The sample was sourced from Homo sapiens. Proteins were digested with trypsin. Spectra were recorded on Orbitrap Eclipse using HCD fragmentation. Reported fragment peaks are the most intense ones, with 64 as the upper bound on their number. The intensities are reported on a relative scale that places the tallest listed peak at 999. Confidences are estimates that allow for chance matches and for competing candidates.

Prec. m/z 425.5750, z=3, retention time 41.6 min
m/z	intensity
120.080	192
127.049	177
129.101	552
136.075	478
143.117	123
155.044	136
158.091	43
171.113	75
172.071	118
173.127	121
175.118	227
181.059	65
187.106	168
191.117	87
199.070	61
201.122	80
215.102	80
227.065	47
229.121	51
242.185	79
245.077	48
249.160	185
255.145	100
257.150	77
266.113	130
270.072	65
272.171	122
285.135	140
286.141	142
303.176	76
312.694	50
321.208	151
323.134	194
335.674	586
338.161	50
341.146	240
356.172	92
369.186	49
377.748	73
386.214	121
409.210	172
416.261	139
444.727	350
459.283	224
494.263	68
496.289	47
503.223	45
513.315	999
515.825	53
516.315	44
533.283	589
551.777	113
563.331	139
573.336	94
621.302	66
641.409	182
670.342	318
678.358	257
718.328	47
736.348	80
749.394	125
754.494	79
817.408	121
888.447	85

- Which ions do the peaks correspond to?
  y4	513.315
imm(Y)	136.075
y1	175.118
y7²⁺	459.283
y5	641.409
y5²⁺	321.208
y3	416.261
y9²⁺	573.336
y6	754.494
y2	303.176
y6²⁺	377.748
y8²⁺	515.825
y5-NH3²⁺	312.694
b2	245.077
y4-NH3	496.289
b2-H2O	227.065
y1-NH3	158.091

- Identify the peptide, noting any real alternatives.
  EDLYLKPIQR
Probability correct: 99%
Runners-up: none close
Likely also present: GNDVAFHFNPR/3 at m/z 425.21, with b2 172.071, y2 272.171, y3 386.214, y4 533.283, y5 670.342, y6 817.408, y7 888.447